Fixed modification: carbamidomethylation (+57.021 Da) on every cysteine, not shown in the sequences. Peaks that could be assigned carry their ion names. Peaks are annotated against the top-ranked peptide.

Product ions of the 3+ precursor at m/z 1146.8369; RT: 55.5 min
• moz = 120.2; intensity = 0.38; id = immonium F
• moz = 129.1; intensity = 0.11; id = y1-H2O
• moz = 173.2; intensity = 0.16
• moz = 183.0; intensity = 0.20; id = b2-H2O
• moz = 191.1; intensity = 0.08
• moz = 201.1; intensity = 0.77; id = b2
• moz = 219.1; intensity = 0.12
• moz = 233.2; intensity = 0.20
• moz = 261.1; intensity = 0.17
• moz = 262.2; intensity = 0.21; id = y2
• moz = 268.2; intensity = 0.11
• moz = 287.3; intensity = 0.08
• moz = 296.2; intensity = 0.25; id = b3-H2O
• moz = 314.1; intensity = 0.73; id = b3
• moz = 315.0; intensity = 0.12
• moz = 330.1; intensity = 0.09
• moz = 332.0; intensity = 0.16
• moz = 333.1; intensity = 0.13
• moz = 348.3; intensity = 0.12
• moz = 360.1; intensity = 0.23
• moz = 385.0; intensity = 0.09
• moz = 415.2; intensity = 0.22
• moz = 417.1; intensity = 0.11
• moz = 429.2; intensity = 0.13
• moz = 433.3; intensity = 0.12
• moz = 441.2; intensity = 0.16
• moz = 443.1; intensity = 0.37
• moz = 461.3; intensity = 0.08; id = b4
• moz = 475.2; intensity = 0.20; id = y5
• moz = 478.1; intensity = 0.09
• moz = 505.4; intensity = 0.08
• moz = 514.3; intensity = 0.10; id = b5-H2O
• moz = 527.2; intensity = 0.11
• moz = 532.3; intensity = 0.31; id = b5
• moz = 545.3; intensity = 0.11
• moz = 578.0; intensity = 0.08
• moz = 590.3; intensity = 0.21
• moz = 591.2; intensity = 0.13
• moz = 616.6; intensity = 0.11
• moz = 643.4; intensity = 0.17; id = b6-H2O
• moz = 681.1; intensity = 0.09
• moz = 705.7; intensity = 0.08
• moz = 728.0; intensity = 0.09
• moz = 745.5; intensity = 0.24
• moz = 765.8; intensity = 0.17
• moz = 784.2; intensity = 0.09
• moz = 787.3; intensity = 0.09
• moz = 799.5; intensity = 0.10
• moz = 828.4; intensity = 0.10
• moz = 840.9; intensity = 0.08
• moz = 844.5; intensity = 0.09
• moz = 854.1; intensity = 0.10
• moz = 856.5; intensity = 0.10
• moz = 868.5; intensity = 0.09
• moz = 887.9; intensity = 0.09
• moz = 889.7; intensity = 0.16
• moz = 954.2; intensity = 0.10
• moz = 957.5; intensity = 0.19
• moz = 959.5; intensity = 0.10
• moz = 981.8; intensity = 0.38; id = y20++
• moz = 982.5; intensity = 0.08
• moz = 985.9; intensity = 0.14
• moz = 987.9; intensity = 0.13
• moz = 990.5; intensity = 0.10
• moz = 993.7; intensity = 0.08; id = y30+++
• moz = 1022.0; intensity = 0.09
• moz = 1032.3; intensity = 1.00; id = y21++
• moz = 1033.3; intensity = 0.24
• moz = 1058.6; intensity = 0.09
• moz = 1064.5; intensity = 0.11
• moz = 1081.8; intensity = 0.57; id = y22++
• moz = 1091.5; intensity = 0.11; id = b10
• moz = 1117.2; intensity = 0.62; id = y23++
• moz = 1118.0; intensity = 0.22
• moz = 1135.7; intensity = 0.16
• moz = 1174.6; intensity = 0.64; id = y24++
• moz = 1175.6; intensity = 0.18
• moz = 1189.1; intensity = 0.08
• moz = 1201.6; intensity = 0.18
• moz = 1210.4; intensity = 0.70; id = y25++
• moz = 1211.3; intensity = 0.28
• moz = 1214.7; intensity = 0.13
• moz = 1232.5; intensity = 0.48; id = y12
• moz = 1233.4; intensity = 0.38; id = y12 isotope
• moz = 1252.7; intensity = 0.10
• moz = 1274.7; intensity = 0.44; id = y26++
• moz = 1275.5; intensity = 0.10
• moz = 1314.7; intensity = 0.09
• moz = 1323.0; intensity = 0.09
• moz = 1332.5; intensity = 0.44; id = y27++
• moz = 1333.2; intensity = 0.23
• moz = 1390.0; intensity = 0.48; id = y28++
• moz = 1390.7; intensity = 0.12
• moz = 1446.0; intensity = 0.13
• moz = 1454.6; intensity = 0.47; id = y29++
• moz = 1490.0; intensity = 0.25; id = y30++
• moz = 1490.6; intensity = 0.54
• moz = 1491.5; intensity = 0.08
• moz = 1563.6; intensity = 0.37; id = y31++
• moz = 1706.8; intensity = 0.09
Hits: {"EALFAEDDEADAVTGGAATDEKPSESNNEAAADK": 0.99}
PTMs: none
Molecular formula: C140H216N38O63
Monoisotopic mass: 3437.4866 Da
Share of listed intensity explained: 53%
Bonds covered: 16 of 33
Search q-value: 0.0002
From protein: Trigger factor (tig, A9W5F4)
Organism: Methylorubrum extorquens
Measured neutral mass: 3437.489 Da
Residues whose order the peaks leave open: E1-A2, G15-K22, P23-E29, D33-K34

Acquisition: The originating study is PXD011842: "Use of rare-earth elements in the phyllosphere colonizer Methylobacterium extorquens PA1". Sample organism: Methylorubrum extorquens PA1. Recorded for this sample: strain: PA1; material: bacterial cells. Digestion of the proteins employed trypsin. The peptide ions were fragmented by HCD; the mass spectrometer was Orbitrap Fusion. Fragments were measured at unit resolution, so match them within 0.5 m/z.